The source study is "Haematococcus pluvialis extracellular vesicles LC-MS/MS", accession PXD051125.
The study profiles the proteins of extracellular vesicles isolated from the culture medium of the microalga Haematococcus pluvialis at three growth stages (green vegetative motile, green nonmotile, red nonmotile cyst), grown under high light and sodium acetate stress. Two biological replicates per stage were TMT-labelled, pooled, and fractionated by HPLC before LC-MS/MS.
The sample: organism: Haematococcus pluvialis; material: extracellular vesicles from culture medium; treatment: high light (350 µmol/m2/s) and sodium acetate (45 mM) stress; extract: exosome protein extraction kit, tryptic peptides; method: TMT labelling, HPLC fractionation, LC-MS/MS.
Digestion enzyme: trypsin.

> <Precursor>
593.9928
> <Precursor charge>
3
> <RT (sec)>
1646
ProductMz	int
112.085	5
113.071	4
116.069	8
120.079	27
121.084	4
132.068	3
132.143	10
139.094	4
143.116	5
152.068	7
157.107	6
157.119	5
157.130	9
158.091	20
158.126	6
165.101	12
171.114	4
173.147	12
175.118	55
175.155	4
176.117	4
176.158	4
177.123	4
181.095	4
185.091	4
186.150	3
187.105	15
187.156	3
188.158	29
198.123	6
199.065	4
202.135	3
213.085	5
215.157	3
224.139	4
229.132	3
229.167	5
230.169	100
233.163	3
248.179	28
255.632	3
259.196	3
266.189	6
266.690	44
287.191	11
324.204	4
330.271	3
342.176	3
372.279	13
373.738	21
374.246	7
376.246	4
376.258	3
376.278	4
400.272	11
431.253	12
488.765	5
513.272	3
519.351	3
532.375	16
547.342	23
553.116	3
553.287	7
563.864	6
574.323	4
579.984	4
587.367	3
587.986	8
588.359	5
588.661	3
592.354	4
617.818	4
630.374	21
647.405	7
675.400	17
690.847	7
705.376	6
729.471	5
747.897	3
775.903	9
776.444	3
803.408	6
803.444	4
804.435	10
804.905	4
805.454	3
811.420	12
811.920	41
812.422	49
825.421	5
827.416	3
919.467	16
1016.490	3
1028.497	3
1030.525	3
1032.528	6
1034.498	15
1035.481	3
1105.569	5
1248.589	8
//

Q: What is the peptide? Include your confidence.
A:
#1 [+229.1629]-GIFQEDDVDK[+229.1629]R 0.99

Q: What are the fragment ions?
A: 230.169 tag ion, 175.118 y1, 266.690 y2(2+), 120.079 Imm-F, 547.342 b3, 373.738 y4(2+), 630.374 y3-17, 158.091 y1-17, 675.400 b4, 919.467 b6, 532.375 y2, 1034.498 b7, 372.279 a2, 431.253 y5(2+), 287.191 b1, 400.272 b2, 804.435 b5, 587.986 parent-18(3+), 1248.589 b9, 553.287 y7(2+), 690.847 y9(2+), 647.405 y3, 157.107 y1-18, 488.765 y6(2+), 112.085 Imm-R-17, 1105.569 y7, 324.204 y3(2+), 121.084 Imm-F M+1, 776.444 a5, 1016.490 b7-18, 519.351 a3, 259.196 a1

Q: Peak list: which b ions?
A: b1, b2, b3, b4, b5, b6, b7 and b9.

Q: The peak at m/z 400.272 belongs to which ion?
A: Ion: b2. m/z: 400.272. Corresponds to the first 2 residues (GI), charge 1+.

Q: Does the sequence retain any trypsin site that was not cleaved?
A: 1, on the C-terminal side of K10.